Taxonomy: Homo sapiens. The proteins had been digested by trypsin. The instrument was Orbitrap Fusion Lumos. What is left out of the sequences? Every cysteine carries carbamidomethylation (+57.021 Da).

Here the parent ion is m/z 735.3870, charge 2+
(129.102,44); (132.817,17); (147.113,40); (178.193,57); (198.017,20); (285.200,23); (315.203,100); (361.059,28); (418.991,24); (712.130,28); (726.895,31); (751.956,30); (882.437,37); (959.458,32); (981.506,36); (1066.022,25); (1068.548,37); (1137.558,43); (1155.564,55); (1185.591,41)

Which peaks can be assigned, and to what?
147.113 is y1, 315.203 is y3, 1185.591 is y11, 285.200 is b2, 882.437 is b7, 981.506 is b8, 1068.548 is b9, 1155.564 is b10, 129.102 is y1-H2O, 1137.558 is b10-H2O

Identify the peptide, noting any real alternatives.
KRPEQQDVSSPAK
Confidence: 0.99
Alternatives: -

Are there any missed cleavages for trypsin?
1, namely after K1.

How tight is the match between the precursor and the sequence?
m/z calculated: 735.3890. Resulting error: -2.7 ppm.

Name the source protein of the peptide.
Serine/threonine-protein kinase WNK2 (WNK2, Q9Y3S1), residues 1768 to 1780.